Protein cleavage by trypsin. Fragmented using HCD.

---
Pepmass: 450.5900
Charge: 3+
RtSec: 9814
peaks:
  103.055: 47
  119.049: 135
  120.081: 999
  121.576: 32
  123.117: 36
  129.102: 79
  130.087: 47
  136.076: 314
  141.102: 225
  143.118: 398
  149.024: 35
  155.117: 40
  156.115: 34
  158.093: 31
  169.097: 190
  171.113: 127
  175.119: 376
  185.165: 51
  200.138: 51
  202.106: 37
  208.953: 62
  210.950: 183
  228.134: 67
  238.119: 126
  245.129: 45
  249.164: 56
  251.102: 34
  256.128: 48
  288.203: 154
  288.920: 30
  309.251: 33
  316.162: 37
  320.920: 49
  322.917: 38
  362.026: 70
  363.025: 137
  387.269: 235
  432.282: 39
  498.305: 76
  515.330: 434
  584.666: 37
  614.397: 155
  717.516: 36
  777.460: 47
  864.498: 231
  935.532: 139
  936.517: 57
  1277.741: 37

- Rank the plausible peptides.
    GLFPASYVQVIR (confident)

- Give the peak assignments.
  immonium F 120.08
immonium Y 136.08
int PA-CO 141.10
a2 143.12
y1-NH3 158.09
int PA 169.10
b2 171.11
y1 175.12
int VQ-CO 200.14
int VQ 228.13
int PAS-H2O 238.12
int FP 245.13
int SY 251.10
int PAS 256.13
y2 288.20
y3 387.27
y4-NH3 498.31
y4 515.33
y5 614.40
y6 777.46
y7 864.50
y8 935.53